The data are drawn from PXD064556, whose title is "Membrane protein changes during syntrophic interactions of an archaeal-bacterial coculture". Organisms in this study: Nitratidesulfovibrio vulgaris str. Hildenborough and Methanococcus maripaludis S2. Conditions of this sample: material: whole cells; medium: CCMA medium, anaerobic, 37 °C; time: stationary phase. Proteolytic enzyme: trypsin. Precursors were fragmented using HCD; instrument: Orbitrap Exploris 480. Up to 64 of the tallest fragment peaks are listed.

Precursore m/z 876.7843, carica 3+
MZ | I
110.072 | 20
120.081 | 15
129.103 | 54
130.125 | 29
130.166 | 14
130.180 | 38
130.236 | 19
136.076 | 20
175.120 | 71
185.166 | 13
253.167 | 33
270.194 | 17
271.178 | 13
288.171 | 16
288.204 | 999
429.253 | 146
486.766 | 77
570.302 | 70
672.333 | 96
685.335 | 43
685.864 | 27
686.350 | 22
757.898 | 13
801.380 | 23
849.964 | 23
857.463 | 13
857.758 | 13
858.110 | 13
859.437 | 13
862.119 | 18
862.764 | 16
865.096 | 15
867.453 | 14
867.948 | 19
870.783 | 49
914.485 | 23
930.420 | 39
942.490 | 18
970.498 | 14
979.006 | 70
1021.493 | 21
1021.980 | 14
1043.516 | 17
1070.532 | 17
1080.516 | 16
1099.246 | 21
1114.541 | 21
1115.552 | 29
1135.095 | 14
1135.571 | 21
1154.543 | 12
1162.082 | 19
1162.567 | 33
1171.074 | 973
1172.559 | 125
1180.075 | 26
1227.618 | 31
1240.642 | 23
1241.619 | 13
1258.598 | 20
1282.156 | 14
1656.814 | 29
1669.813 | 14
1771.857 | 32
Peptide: LREASDEELASGLGIDDNRIADLR
Reliability: very high
Other candidates: none
Mods: none
Molecular formula: C108H182N34O42
Cleavages seen: 13 of 23
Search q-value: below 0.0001
Protein: Transcription termination/antitermination protein NusA (nusA, Q72EQ9)
Residues: 382-405
Precursor neutral mass: 2627.331 Da
Residues whose order the peaks leave open: L1-R2, A4-D6, L9-A10, S11-G12, G14-D16, N18-R19, I20-D22
Explained peaks:
175.120  y1
253.167  b2-NH3
270.194  b2
271.178  y2-NH3
288.204  y2
429.253  y7(2+)
486.766  y8(2+)
672.333  b6
686.350  b13(2+)
757.898  y14(2+)
801.380  b7
849.964  y16(2+)
870.783  precursor-H2O(3+)
914.485  y17(2+)
930.420  b8
970.498  y18-NH3(2+)
979.006  y18(2+)
1021.493  b19(2+)
1070.532  y9-NH3
1114.541  b10
1115.552  y21(2+)
1162.567  b22-NH3(2+)
1171.074  b22(2+)
1180.075  y22(2+)
1227.618  b23(2+)
1240.642  y11-NH3
1258.598  b12
1656.814  b16